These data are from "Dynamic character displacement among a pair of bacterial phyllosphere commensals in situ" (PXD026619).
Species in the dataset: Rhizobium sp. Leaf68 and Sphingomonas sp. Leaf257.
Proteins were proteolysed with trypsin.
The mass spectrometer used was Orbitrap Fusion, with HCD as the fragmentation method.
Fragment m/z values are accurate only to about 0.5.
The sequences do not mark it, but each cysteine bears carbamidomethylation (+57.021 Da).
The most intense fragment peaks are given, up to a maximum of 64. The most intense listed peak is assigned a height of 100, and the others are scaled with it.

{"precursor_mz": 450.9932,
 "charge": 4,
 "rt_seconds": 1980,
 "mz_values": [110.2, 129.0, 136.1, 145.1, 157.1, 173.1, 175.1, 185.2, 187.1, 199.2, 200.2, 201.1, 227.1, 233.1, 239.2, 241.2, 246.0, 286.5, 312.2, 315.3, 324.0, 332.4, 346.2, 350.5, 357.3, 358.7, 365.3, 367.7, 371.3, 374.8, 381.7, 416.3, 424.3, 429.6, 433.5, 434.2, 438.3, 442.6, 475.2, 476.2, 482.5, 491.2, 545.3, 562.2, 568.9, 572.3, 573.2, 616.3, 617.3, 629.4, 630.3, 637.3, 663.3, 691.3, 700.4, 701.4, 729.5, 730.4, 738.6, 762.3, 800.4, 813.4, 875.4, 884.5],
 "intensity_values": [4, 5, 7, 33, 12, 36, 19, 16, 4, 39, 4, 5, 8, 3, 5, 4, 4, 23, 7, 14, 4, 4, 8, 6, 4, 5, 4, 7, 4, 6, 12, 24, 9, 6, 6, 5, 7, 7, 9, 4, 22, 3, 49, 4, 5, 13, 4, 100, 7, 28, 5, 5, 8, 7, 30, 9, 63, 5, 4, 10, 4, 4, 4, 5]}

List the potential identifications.
LIVTTHHDAIAGPYHR (0.99)

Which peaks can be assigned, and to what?
Imm-Y = 136.1; y1-H2O = 157.1; y1 = 175.1; a2 = 199.2; b2 = 227.1; y2 = 312.2; y5^2+ = 315.3; y3 = 475.2; y3 isotope = 476.2; y10^2+ = 568.9; y4 = 572.3; y4 isotope = 573.2; y5 = 629.4; y5 isotope = 630.3; y6 = 700.4; y6 isotope = 701.4; y13-H2O^2+ = 729.5; y7 = 813.4; y8 = 884.5